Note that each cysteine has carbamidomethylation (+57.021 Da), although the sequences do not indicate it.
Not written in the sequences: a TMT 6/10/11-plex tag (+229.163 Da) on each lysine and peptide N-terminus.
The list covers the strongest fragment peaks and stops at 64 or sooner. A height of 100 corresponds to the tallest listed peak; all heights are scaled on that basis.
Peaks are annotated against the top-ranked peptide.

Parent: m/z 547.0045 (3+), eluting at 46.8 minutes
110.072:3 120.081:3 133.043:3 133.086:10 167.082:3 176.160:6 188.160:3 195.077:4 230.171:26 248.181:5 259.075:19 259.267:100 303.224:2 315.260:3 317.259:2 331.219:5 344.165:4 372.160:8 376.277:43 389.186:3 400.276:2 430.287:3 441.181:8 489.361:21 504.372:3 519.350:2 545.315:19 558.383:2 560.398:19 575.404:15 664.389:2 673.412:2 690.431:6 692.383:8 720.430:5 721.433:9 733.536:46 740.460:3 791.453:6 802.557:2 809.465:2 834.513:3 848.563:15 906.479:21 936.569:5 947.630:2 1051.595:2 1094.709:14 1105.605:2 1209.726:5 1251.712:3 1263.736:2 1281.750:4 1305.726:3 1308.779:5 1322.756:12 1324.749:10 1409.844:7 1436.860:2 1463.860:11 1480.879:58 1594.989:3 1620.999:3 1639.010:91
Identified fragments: {"y1 +K": 376.277, "y2 +K": 733.536, "y3 +N[Deamidated]": 848.563, "y4 +V": 947.630, "y5 +F": 1094.709, "y6 +D": 1209.726, "b1 +T": 331.219, "b2 +V": 430.287, "b3 +D": 545.315, "b4 +F": 692.383, "b5 +V": 791.453, "b6 +N[Deamidated]": 906.479, "b7 +K": 1263.736, "a1": 303.224, "a4": 664.389, "p": 1639.010, "Imm-F": 120.081, "whole tag": 230.171}
First choice: TVDFVN[Deamidated]KK
Match confidence: confident, 99%
Chemical formula: C67[13C]12H130N13[15N]3O20
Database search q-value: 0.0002
Protein match: Glucose-6-phosphate isomerase (pgi, P80860)
Organism: Bacillus subtilis
Precursor neutral mass: 1637.992 Da

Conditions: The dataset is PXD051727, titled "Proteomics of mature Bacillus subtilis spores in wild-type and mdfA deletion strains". The material is from Bacillus subtilis PY79. Recorded for this sample: strain: PY79; material: mature spores; extract: high pH reversed-phase peptide fraction; fraction: 5. The protease used was trypsin. Instrument used: Orbitrap Fusion.